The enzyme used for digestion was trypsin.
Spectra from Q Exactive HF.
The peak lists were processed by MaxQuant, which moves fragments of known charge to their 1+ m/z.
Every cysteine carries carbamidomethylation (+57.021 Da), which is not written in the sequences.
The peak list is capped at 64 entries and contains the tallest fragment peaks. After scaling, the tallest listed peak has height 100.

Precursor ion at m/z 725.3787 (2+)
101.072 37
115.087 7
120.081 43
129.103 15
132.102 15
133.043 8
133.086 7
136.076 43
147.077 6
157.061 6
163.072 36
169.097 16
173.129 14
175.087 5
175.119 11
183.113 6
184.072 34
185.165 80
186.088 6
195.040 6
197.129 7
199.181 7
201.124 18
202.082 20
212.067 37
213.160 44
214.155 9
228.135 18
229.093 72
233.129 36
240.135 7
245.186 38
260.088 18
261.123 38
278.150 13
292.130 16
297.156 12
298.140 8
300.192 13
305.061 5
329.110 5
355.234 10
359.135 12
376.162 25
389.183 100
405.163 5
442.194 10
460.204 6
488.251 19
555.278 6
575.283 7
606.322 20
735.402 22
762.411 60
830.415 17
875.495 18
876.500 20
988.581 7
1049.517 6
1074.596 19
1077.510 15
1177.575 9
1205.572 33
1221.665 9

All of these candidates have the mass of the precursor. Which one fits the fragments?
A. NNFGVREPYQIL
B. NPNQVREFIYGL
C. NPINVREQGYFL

Candidate A.

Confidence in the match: 99%
Peak labels:
101.072 → Imm-Q
120.081 → Imm-F
132.102 → y1
136.076 → Imm-Y
212.067 → b2-NH3
229.093 → b2
245.186 → y2
355.234 → y3-H2O
359.135 → b3-NH3
376.162 → b3
389.183 → PYQ internal
762.411 → y6
1049.517 → a9
1074.596 → y9
1077.510 → b9
1177.575 → a10
1205.572 → b10
1221.665 → y10